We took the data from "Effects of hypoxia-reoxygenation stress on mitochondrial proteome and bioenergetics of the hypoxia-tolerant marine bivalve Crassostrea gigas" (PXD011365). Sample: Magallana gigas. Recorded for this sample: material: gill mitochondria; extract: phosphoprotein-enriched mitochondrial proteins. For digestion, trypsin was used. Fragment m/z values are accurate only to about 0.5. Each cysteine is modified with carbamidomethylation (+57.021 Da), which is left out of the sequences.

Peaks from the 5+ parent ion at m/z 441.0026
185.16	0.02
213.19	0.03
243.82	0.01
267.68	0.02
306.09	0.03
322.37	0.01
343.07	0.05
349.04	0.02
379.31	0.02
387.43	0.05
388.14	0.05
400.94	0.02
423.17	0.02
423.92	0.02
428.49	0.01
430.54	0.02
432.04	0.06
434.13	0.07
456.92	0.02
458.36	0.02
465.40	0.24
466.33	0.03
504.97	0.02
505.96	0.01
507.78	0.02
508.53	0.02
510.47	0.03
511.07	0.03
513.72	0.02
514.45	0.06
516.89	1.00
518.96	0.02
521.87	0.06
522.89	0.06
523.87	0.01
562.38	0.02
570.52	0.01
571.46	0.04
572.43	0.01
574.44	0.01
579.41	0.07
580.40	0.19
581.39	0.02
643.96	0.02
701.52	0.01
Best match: YRGHENDGLDEDHTAKSEK
Chance of being right: 99%
Modifications: none; Formula: C90H137N29O36; Precursor error: -0.7 ppm; Bonds covered: 4 of 18; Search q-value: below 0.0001; Measured neutral mass: 2199.977 Da; Order not shown by the fragments: Y1-G8, D12-K19
Assigned peaks: y8++ (458.36), b8++ (465.40), b9++ (521.87), b10++ (579.41), y10++ (580.40), b11++ (643.96)